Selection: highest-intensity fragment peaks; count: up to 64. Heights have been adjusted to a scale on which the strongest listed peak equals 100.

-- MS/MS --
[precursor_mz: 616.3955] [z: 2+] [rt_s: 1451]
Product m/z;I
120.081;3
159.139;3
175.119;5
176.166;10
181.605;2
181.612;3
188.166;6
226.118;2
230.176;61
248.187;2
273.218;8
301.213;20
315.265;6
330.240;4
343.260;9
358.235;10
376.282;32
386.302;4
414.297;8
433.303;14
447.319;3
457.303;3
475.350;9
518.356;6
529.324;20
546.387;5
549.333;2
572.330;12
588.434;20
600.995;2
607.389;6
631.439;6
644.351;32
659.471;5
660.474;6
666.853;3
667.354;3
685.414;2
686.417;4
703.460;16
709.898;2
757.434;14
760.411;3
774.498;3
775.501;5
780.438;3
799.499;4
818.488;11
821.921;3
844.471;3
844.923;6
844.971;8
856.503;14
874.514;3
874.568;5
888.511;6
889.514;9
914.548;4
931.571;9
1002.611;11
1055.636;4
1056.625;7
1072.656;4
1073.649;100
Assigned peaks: {"376.282": "y1", "475.350": "y2", "588.434": "y3", "703.460": "y4", "818.488": "y5", "931.571": "y6", "301.213": "b1", "414.297": "b2", "529.324": "b3", "644.351": "b4", "757.434": "b5", "856.503": "b6", "914.548": "y6-NH3", "273.218": "a1", "386.302": "a2", "607.389": "precursor-H2O(2+)"}
Assignment: (tmt)-AIDDLVK(tmt)
Certainty: firm, 99%
Mods: a TMT 6/10/11-plex tag on the N-terminus and a TMT 6/10/11-plex tag on K7
Molecular formula: C50[13C]8H100N10[15N]2O16
Matched intensity: 37%
Backbone bonds with an ion: 6 of 6
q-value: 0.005
Source protein: 2-dehydro-3-deoxyphosphooctonate aldolase (kdsA, Q8XDE7)
Residues: 269-275
Taxon: Escherichia coli
Measured neutral mass: 1230.776 Da
Residues the ladder does not order: none

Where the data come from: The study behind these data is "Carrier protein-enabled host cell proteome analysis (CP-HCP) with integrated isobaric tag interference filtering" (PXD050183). The sample was prepared from Escherichia coli. The sample: strain: DH5-alpha; material: cell lysate digest; medium: LB broth. The proteins were cleaved with trypsin. Data were collected with HCD fragmentation on Orbitrap Fusion.